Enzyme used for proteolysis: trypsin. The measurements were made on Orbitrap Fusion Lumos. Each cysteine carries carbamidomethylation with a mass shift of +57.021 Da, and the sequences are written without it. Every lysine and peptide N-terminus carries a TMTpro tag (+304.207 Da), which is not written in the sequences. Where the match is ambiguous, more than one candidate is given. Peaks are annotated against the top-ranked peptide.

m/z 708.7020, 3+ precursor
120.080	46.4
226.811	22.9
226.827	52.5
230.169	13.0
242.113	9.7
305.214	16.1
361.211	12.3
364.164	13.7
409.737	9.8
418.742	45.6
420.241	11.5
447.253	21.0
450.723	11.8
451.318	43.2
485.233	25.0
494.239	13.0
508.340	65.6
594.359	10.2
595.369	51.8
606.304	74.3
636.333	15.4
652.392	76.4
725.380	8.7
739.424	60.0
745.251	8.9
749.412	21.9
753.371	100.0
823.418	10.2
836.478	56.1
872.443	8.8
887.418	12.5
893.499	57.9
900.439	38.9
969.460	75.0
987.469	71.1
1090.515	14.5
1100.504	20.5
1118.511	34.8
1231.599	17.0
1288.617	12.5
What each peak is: 451.318 y1+ +K, 508.340 y2+ +G, 595.369 y3+ +S, 652.392 y4+ +G, 739.424 y5+ +S, 836.478 y6+ +P, 418.742 y6++, 893.499 y7+ +G, 447.253 y7++, 420.241 b1+ +D, 606.304 b3+ +GE, 753.371 b4+ +F, 900.439 b5+ +F, 987.469 b6+ +S, 1118.511 b7+ +M, 1231.599 b8+ +L, 1288.617 b9+ +G, 361.211 y5-H2O++, 409.737 y6-H2O++, 969.460 b6-H2O+, 1100.504 b7-H2O+, 725.380 a4+, 872.443 a5+, 1090.515 a7+, 242.113 internal GPS, 120.080 immonium F, 305.214 intact tag
Matches: {"DGEFFSMLGPSGSGK": "firm"}
Modified residues: only the fixed ones
Calculated monoisotopic mass: 2123.0854 Da
Mass error: -0.6 ppm
Intensity explained: 82%
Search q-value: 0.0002
Residues the ladder does not order: G2-E3